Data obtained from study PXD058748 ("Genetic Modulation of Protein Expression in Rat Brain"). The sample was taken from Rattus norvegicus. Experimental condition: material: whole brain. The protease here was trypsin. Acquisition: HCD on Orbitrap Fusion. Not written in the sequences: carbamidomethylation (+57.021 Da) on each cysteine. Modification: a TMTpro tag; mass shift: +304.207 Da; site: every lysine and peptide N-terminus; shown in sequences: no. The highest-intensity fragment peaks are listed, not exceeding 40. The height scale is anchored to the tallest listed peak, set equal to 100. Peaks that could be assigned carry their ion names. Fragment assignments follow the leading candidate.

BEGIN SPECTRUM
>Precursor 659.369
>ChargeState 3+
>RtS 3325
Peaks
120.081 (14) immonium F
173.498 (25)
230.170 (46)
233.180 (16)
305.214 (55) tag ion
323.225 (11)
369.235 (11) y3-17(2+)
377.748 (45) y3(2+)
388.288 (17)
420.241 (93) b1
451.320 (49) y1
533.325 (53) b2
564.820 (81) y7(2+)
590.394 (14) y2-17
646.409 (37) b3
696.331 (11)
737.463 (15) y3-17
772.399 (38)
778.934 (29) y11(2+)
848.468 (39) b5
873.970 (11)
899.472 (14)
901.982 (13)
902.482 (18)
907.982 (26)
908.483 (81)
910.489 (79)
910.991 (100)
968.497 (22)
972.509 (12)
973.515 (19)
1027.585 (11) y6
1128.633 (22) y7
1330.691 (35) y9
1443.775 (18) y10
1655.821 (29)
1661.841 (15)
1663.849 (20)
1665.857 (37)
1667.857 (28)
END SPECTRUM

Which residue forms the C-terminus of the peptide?
Lysine, i.e. K.

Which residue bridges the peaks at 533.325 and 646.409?
Peak-to-peak difference 113.084; matches leucine or isoleucine (L/I), residue mass 113.084.

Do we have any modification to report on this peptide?
No, there is none to report.

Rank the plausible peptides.
DIISDTSGEFRK [0.99]

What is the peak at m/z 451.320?
That's y1 at m/z 451.320, in other words the last residue (K), charge 1+.

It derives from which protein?
Annexin A2 (Anxa2, Q07936), residues 158 to 169.

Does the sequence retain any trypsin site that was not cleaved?
Cleavage was missed after R11, for a total of 1.

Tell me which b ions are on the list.
b1, b2, b3 and b5.